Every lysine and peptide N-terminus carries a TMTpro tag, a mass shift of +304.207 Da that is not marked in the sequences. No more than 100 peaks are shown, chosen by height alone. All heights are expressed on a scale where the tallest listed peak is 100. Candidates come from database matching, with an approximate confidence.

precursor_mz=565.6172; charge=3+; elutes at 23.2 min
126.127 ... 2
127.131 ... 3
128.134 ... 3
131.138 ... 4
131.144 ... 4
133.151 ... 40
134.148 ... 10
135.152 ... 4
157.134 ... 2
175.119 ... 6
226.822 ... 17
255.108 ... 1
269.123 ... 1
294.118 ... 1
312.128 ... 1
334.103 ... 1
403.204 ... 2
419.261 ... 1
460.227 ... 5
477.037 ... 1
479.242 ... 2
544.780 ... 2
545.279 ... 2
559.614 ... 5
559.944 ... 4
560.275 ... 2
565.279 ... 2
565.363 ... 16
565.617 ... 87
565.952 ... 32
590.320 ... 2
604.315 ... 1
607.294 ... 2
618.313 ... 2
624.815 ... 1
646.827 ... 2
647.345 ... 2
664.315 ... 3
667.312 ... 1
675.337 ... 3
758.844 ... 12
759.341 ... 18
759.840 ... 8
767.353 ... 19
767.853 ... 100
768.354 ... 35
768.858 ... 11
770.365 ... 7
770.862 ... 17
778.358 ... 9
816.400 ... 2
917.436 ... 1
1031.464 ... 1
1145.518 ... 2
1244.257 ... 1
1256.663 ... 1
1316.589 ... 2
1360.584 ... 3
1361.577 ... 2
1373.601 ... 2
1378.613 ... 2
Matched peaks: 175.119 (y1) | 403.204 (y4) | 460.227 (y5) | 607.294 (y6) | 664.315 (y7) | 778.358 (y9) | 667.312 (y16(2+)) | 419.261 (b2) | 590.320 (b5) | 647.345 (b6) | 544.780 (b11(2+)) | 618.313 (b12(2+)) | 646.827 (b13(2+)) | 675.337 (b14(2+)) | 917.436 (y10-NH3) | 1145.518 (y13-NH3) | 1316.589 (y16-NH3) | 479.242 (b9-NH3(2+)) | 559.614 (precursor-H2O(3+)) | 565.617 (precursor(3+)) | 126.127 (reporter ion) | 127.131 (reporter ion) | 128.134 (reporter ion) | 131.138 (reporter ion) | 131.144 (reporter ion) | 133.151 (reporter ion) | 134.148 (reporter ion) | 135.152 (reporter ion) | 545.279 (b11(2+)+i) | 559.944 (precursor-H2O(3+)+i) | 560.275 (precursor-H2O(3+)+2i) | 565.952 (precursor(3+)+i)
Proposed peptide: GGGGGGNRGGGFGGGNR
Confidence: confident
Formula: C61[13C]7H108N26[15N]2O23
Monoisotopic mass: 1693.8318 Da
Cleavages seen: 11 of 16
Protein match: Putative RNA-binding protein (rbpA, Q6MN64)
Location: 96-112
Organism: Bdellovibrio bacteriovorus
Precursor neutral mass: 1693.830 Da
Order not shown by the fragments: N7-R8, G15-N16

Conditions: The sample was prepared from Bdellovibrio bacteriovorus HD100. Recorded for this sample: strain: HD100 and K-12 MG1655; material: cell pellet; genotype: wild type; medium: Ca/HEPES buffer. Proteins were cut into peptides with trypsin. The data come from Orbitrap Fusion Lumos.